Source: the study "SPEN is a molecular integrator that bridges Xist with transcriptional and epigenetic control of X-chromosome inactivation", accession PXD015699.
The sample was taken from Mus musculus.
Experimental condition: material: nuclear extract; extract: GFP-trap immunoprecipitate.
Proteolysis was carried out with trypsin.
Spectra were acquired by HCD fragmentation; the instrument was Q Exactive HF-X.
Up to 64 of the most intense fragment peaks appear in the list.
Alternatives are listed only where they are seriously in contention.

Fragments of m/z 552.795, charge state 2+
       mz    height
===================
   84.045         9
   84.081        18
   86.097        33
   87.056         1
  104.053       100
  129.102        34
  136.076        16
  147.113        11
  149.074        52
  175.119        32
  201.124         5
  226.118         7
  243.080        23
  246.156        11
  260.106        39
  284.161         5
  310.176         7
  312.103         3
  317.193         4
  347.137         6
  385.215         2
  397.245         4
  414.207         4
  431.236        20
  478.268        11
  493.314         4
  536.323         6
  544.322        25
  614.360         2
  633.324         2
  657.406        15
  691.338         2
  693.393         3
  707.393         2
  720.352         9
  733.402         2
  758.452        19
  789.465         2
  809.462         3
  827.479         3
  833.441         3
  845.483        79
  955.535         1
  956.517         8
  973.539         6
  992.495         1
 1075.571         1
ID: MQSTLINAAR
Match probability: 99%
Modified residues: none
Elemental formula: C45H81N15O15S
Matched intensity: 68%
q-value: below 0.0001
From protein: DNA mismatch repair protein Msh2 (Msh2, P43247)
Location: 492-501
Observed mass: 1103.575 Da
Assigned peaks: immonium Q-NH3 84.045; immonium L/I 86.097; immonium N 87.056; immonium M 104.053; y1 175.119; b2-NH3 243.080; y2 246.156; b2 260.106; y3 317.193; b3 347.137; y4-NH3 414.207; y4 431.236; y9-H2O^2 478.268; y5 544.322; y6 657.406; y7 758.452; y8-H2O 827.479; y8 845.483; y9-H2O 955.535; y9-NH3 956.517; y9 973.539